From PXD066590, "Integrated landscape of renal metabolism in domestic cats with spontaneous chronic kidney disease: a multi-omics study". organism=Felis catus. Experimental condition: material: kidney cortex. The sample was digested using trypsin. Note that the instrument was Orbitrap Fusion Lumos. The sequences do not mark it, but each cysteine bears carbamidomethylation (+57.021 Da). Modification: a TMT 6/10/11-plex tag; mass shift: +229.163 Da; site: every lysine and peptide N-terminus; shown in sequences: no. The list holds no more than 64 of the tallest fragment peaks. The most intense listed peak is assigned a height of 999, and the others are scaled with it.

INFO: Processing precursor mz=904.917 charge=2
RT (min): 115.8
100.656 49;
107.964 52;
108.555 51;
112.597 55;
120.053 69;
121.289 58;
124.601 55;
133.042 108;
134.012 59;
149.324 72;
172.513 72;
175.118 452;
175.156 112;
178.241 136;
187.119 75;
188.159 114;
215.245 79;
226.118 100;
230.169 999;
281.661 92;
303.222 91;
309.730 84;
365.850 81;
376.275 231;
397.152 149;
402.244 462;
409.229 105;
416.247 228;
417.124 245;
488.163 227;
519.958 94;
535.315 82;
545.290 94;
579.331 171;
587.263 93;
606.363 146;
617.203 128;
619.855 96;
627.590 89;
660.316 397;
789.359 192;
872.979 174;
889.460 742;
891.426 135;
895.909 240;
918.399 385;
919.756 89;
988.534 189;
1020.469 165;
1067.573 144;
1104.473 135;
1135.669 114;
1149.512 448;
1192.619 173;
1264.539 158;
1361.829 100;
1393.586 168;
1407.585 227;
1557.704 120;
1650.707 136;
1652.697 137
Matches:
  WEDEEWSTDLNR	99%
Calculated mass: 1807.8216 Da
Share of listed intensity explained: 46%
Bond coverage: 8 of 11
Organism: Felis catus
Measured neutral mass: 1807.819 Da
Order not fixed by the main ion series: S7-D9, L10-N11
Assignments: 175.118 is y1; 402.244 is y3; 891.426 is y7; 1020.469 is y8; 1149.512 is y9; 1264.539 is y10; 1393.586 is y11; 416.247 is b1; 545.290 is b2; 660.316 is b3; 789.359 is b4; 918.399 is b5; 1104.473 is b6; 1407.585 is b9; 895.909 is precursor-18^2; 230.169 is tag ion